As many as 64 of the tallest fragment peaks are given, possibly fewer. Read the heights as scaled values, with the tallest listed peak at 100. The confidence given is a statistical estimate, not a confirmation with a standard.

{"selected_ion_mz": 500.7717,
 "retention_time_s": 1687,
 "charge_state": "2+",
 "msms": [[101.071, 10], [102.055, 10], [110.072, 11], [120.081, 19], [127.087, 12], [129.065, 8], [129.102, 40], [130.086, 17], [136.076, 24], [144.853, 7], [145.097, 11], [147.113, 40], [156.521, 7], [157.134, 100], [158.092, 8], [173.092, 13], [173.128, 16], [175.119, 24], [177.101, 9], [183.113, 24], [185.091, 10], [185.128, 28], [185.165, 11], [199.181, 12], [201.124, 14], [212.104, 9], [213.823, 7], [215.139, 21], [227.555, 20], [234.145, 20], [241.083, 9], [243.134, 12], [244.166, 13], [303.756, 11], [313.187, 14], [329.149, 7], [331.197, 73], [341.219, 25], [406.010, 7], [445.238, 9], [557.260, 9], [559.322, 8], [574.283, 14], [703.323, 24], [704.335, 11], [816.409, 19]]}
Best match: ALLEENPSK, probability 0.90
Mods: none; Theoretical neutral mass: 999.5237 Da; Precursor error: +5.2 ppm; Intensity explained: 56%; Bond coverage: 7 of 8; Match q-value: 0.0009; Taxon: Drosophila melanogaster; Observed mass: 999.529 Da; Order not fixed by the main ion series: A1-L2
Peaks accounted for: 102.055 imm(E) | 129.102 y1-H2O | 130.086 y1-NH3 | 147.113 y1 | 157.134 a2 | 185.091 int. PS | 185.128 b2 | 212.104 int. NP | 215.139 int. LE-CO | 234.145 y2 | 243.134 int. LE | 313.187 y3-H2O | 331.197 y3 | 445.238 y4 | 557.260 y5-NH3 | 574.283 y5 | 703.323 y6 | 816.409 y7

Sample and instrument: The sample under study is from Drosophila melanogaster. Recorded for this sample: extract: affinity pull-down. Digest: trypsin. These are HCD spectra acquired on Q Exactive.